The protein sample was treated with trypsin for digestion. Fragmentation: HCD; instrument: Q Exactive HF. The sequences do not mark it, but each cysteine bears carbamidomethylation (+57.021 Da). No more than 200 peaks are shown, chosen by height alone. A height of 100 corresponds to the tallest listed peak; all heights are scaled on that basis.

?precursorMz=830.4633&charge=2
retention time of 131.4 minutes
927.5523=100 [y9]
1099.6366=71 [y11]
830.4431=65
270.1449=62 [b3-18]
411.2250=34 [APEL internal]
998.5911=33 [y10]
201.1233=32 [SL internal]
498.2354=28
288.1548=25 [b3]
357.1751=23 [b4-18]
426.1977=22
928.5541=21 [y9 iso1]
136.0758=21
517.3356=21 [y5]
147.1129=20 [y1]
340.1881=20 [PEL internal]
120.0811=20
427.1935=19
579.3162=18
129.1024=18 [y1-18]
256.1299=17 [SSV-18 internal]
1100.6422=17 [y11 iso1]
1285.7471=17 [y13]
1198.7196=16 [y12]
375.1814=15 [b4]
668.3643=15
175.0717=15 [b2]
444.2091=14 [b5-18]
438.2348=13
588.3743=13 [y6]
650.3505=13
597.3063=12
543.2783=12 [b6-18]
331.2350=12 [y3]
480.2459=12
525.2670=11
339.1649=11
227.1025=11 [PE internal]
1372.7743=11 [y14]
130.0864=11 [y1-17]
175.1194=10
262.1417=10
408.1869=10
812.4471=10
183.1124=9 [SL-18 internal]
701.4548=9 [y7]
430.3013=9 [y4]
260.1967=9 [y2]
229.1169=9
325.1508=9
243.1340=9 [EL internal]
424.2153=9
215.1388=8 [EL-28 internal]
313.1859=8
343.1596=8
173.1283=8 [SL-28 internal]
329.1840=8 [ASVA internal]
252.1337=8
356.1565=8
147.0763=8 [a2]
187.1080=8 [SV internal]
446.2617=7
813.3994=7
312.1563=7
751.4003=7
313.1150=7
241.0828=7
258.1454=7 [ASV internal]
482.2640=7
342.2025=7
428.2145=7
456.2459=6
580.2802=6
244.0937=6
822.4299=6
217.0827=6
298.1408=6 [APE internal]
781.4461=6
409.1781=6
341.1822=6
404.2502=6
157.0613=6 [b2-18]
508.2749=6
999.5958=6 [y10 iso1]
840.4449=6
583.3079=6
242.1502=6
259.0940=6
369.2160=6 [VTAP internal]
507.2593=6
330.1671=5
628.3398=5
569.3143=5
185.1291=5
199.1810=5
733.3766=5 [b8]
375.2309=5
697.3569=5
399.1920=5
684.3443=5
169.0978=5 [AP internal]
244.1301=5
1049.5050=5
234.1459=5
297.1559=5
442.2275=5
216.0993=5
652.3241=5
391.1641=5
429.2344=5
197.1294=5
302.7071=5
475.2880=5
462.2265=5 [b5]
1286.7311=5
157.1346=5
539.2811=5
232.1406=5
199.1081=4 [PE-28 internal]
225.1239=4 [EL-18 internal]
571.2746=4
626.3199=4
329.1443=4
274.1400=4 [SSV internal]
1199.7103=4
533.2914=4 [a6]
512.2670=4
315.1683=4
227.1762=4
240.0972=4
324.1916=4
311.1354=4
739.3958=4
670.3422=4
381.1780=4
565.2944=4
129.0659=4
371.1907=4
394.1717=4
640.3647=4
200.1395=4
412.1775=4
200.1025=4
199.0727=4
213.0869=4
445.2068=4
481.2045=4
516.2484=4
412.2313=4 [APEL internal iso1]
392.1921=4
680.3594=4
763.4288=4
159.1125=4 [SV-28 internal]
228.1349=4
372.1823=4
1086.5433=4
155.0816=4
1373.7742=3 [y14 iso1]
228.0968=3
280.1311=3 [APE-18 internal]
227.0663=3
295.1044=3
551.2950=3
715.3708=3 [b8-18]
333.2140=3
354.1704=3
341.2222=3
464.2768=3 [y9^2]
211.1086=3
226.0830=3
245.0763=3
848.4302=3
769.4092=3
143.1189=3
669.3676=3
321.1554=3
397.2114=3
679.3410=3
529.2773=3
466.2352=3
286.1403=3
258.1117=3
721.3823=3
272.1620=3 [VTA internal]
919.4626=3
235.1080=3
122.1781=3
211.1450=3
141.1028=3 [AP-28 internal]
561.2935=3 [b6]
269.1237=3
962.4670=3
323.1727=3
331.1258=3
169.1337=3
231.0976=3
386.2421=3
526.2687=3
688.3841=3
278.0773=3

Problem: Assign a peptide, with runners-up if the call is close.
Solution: SSLSSVTAPELASVAIK - 0.99
Probable second peptide in the scan: IAQLEEELEEEQSNCELAIDK, 3+, precursor 830.72. Ions: b2 185.1291, y2 262.1417, b3 313.1859, y4 446.2617, y6 688.3841, b7 813.3994, y8 962.4670